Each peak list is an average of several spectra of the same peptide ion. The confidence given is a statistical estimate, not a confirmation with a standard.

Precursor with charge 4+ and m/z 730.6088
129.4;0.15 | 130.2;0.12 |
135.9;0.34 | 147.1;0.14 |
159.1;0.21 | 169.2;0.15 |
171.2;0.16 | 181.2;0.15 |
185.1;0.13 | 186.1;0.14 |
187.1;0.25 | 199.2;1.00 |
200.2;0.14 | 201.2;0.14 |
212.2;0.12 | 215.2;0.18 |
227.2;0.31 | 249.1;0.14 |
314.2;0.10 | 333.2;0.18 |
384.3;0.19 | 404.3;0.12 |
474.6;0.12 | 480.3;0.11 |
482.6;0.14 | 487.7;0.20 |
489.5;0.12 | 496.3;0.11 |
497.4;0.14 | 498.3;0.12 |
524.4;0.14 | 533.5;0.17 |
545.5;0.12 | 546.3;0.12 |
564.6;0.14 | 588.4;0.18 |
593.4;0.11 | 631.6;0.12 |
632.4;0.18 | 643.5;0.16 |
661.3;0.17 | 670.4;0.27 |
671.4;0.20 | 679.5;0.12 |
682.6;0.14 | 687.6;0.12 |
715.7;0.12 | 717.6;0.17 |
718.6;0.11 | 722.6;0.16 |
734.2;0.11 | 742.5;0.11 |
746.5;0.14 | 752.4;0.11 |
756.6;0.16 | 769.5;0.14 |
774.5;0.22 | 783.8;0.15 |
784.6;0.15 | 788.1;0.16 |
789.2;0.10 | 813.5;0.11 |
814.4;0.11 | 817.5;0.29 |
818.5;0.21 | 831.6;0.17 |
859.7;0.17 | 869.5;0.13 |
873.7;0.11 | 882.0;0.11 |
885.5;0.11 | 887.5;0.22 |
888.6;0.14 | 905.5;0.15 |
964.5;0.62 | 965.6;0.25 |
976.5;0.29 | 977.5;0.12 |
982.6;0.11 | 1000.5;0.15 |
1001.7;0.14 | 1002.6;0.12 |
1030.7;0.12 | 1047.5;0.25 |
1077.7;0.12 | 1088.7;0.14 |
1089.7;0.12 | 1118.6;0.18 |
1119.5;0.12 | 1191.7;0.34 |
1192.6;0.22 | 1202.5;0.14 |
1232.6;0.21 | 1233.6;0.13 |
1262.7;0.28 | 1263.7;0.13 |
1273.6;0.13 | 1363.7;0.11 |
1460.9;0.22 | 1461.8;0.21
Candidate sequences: {"LLYDSAHSIMAAAN[Deamidated]PTANIFFHEAWK": "80%", "LLYDSAHSIMAAANPTAN[Deamidated]IFFHEAWK": "15%"}
The peaks do not settle the modification site.
Fragment annotation, taking the likeliest candidate:
130.2	y1-NH3
135.9	immonium Y
147.1	y1
159.1	immonium W
199.2	a2
227.2	b2
333.2	y2
404.3	y3
533.5	y4
670.4	y5
682.6	y11^2
817.5	y6
859.7	y15^2
869.5	b8-H2O
887.5	b8
888.6	b8 isotope
964.5	y7
965.6	y7 isotope
1000.5	b9
1077.7	y8
1191.7	y9
1192.6	y9 isotope
1262.7	y10
1263.7	y10 isotope
1273.6	b12
1363.7	y11
1460.9	y12
1461.8	y12 isotope

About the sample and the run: Material from Zea mays was analysed. The spectra were recorded with HCD fragmentation. Expect fragment mass errors of up to 0.5 m/z.